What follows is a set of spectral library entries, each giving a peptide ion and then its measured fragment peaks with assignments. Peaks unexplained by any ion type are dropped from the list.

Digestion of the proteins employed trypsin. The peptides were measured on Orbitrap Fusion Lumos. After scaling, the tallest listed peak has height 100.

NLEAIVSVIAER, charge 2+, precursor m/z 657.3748
Mz=102.0549 relInt=5 label=immonium E
Mz=175.1187 relInt=14 label=y_1
Mz=200.1391 relInt=78 label=a_2
Mz=201.0864 relInt=5 label=internal EA
Mz=211.1074 relInt=10 label=b_2-NH3
Mz=215.1391 relInt=2 label=internal LE-CO
Mz=228.1339 relInt=53 label=b_2
Mz=243.1337 relInt=3 label=internal LE
Mz=287.1355 relInt=2 label=y_2-NH3
Mz=296.1610 relInt=2 label=internal LEA-H2O
Mz=304.1609 relInt=3 label=y_2
Mz=314.1704 relInt=10 label=internal LEA
Mz=339.1657 relInt=5 label=b_3-H2O
Mz=340.1504 relInt=7 label=b_3-NH3
Mz=357.1756 relInt=38 label=b_3
Mz=375.1983 relInt=8 label=y_3
Mz=399.2629 relInt=2 label=internal IVSV
Mz=410.2050 relInt=2 label=b_4-H2O
Mz=411.1848 relInt=8 label=b_4-NH3
Mz=428.2131 relInt=33 label=b_4
Mz=471.2565 relInt=2 label=y_4-NH3
Mz=488.2819 relInt=12 label=y_4
Mz=513.3007 relInt=3 label=a_5
Mz=524.2685 relInt=2 label=b_5-NH3
Mz=541.2983 relInt=5 label=b_5
Mz=587.3502 relInt=13 label=y_5
Mz=674.3821 relInt=61 label=y_6
Mz=756.4274 relInt=2 label=y_7-NH3
Mz=773.4504 relInt=100 label=y_7
Mz=886.5342 relInt=59 label=y_8
Mz=957.5706 relInt=87 label=y_9
Mz=1068.5983 relInt=8 label=y_10-H2O
Mz=1086.6134 relInt=91 label=y_10
Chance of being right: 99%